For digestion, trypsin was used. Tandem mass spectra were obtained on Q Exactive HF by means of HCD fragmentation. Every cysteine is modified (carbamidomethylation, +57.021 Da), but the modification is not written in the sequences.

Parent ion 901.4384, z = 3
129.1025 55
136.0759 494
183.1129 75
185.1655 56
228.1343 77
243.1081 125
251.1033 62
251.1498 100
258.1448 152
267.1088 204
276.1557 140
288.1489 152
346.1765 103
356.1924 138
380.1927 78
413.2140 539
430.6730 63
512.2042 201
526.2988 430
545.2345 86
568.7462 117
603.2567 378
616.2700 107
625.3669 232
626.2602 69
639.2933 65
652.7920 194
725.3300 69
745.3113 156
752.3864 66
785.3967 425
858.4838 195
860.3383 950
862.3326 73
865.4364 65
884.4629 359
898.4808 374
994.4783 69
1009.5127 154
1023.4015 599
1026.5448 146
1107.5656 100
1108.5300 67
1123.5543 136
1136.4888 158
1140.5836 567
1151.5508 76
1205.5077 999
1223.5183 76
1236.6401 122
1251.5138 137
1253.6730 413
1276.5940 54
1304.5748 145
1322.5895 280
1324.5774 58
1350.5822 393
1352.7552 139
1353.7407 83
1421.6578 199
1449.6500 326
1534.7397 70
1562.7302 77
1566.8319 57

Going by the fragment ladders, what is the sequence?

Precursor record: m/z 901.4384 | charge 3+ | neutral mass 2701.293 Da.

y ions, from the C-terminus, starting at water plus a proton (19.018):
y2 276.1557: +257.1379 = possibly E + K, or R + T
y3 413.2140: +137.0583 = H
y4 526.2988: +113.0848 = L/I
y5 625.3669: +99.0681 = V
y6 785.3967: +160.0298 = C(+57.02)
y7 898.4808: +113.0841 = L/I
y8 1026.5448: +128.0640 = Q
y9 1140.5836: +114.0388 = N
y10 1253.6730: +113.0894 = L/I
y(n) 1566.8319: +313.1589 = a gap, left open
Step from the final y ion to the whole peptide (MH+): 1135.47 = a gap, left open

b series, reading in from the N-terminus, initial value a proton (1.007):
b2 288.1489: +287.1416 = possibly M + R, or T + W
b4 545.2345: +257.0856 = possibly C(+57.02) + P, or E + Q
b5 616.2700: +71.0355 = A
b6 745.3113: +129.0413 = E
b7 860.3383: +115.0270 = D
b8 1023.4015: +163.0632 = Y
b9 1136.4888: +113.0873 = L/I
b10 1251.5138: +115.0250 = tentatively D
b11 1350.5822: +99.0684 = V
b12 1449.6500: +99.0678 = V
b13 1562.7302: +113.0802 = L/I

From these steps alone: <287.1416><257.0856>AEDYL<115.0250>VVLNQLCVLH<257.1379>. L = Leu or Ile.

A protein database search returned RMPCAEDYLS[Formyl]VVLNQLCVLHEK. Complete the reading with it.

287.1416 = RM (calculated 287.142)
257.0856 = PC[Carbamidomethyl] (calculated 257.083)
115.0250 = S[Formyl] (calculated 115.027)
257.1379 = EK (calculated 257.138)
Its calculated mass is 2701.303 Da, and the precursor gives 2701.293.

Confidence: fairly high
Peak annotations:
m/z 129.1025: y1-H2O
m/z 136.0759: immonium Y
m/z 228.1343: LN internal
m/z 243.1081: NQ internal
m/z 251.1498: LH internal
m/z 258.1448: y2-H2O
m/z 267.1088: HE internal
m/z 276.1557: y2
m/z 288.1489: b2
m/z 356.1924: LNQ internal
m/z 380.1927: LHE internal
m/z 413.2140: y3
m/z 430.6730: b7(2+)
m/z 512.2042: b8(2+)
m/z 526.2988: y4
m/z 545.2345: b4
m/z 568.7462: b9(2+)
m/z 616.2700: b5
m/z 625.3669: y5
m/z 626.2602: b10(2+)
m/z 725.3300: b12(2+)
m/z 745.3113: b6
m/z 785.3967: y6
m/z 860.3383: b7
m/z 898.4808: y7
m/z 1009.5127: y8-NH3
m/z 1023.4015: b8
m/z 1026.5448: y8
m/z 1123.5543: y9-NH3
m/z 1136.4888: b9
m/z 1140.5836: y9
m/z 1223.5183: a10
m/z 1236.6401: y10-NH3
m/z 1251.5138: b10
m/z 1253.6730: y10
m/z 1322.5895: a11
m/z 1350.5822: b11
m/z 1421.6578: a12
m/z 1449.6500: b12
m/z 1534.7397: a13
m/z 1562.7302: b13
m/z 1566.8319: y13